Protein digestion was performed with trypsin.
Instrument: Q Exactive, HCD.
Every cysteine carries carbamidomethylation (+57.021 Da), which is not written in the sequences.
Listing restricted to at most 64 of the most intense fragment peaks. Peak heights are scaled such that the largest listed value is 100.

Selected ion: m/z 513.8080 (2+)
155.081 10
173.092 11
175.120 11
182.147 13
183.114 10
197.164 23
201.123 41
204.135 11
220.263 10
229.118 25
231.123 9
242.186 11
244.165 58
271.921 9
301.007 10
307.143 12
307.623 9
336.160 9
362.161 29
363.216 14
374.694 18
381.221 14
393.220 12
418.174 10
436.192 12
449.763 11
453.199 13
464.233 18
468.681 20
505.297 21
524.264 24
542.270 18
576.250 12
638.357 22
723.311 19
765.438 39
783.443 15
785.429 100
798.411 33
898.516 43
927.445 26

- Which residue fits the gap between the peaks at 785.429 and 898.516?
  A difference of 113.087 is observed; it matches leucine or isoleucine (L/I), residue mass 113.084.

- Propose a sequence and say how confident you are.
  KIFEKHPK (confidence 99%)

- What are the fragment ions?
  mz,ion
244.165,y2
381.221,y3
638.357,y5
785.429,y6
393.220,y6²⁺
898.516,y7
449.763,y7²⁺
242.186,b2
783.443,b6
363.216,y3-H2O
765.438,b6-H2O
505.297,parent-NH3²⁺
542.270,int(FEKH)

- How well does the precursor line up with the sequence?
  The expected m/z is 513.8084, making the error -0.7 ppm.

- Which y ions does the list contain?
  y2, y3, y5, y6 and y7.